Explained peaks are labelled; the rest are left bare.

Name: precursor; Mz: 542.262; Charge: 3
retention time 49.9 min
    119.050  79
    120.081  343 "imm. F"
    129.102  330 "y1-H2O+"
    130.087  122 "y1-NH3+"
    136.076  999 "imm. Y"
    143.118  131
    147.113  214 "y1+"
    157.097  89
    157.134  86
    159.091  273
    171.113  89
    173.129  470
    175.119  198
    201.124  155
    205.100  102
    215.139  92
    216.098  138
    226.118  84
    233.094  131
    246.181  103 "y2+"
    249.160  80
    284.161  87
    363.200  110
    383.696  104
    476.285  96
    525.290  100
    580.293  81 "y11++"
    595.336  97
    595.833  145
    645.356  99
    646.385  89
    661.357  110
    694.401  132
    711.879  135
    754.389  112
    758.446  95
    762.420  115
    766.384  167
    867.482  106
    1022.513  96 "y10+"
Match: YDSVHGAFDGTVEVK with an M+1 precursor, leaning

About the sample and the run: This sample is of Maribacter sp. MAR_2009_72 origin. Proteins were subjected to digestion with trypsin. Recorded with HCD fragmentation (instrument: Q Exactive HF).